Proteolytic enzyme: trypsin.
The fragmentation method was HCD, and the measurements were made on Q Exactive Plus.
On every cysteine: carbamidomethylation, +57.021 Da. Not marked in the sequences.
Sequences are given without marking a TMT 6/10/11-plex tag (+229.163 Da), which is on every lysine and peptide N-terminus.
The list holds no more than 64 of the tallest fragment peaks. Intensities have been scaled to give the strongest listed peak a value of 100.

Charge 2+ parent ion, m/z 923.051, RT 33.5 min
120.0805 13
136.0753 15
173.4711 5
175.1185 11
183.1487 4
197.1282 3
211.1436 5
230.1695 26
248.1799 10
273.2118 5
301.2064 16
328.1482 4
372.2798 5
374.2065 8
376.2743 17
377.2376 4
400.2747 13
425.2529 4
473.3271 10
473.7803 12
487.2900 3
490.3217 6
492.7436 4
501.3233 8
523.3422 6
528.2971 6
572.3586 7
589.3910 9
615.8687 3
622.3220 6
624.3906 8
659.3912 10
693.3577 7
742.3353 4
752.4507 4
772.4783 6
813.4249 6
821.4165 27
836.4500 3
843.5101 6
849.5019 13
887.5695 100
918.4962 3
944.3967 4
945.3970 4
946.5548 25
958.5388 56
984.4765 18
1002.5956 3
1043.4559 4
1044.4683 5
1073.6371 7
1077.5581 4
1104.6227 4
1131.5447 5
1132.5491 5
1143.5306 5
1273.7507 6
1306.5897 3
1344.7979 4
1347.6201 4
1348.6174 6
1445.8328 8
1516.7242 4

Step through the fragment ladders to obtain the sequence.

The 2+ precursor at m/z 923.051 corresponds to a neutral mass of 1844.087 Da.

y-ion ladder, read starting at the C-terminus, from H2O plus a proton (19.018):
y1 175.1185: +156.1007 = R
y ion 887.5695: +712.4510 = residues not identified by this step
y ion 1002.5956: +115.0261 = D
y ion 1073.6371: +71.0415 = A
y ion 1273.7507: +200.1136 = a gap that could be L/I + S, or T + V
y ion 1344.7979: +71.0472 = A
y ion 1445.8328: +101.0349 = T
Gap between the last y ion and the whole peptide (MH+): 399.26 = a gap that could be A + V, or G + L/I, after taking off the terminal +229.16

With a proton (1.007) as the starting point, the b ladder from the N-terminus reads:
b1 301.2064: +300.1991 = A with the terminal +229.16
b2 400.2747: +99.0683 = V
b3 501.3233: +101.0486 = T
b4 572.3586: +71.0353 = A
b5 659.3912: +87.0326 = S
b6 772.4783: +113.0871 = L/I
b7 843.5101: +71.0318 = A
b8 958.5388: +115.0287 = D

These steps get as far as AVTASLAD[712.4510]R, leaving the gaps open. L is written for L/I.

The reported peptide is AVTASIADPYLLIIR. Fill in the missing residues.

712.4510 = PYLLII (calculated 712.452)
The whole peptide comes to 1844.097 Da, against 1844.087 measured.

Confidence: confident
Ions assigned: {"y_7": 887.57, "b_8": 958.54, "intact tag": 230.17, "b_1": 301.21, "immonium Y": 136.08, "b_2": 400.27, "y_1": 175.12, "a_3": 473.33, "b_5": 659.39, "y_13": 1445.83, "internal-PYL": 374.21, "b_3": 501.32, "b_4": 572.36, "y_9": 1073.64, "b_7": 843.51, "y_11": 1273.75, "b_6": 772.48, "a_1": 273.21, "a_2": 372.28, "y_12": 1344.80, "internal-PYLL": 487.29, "y_8": 1002.60}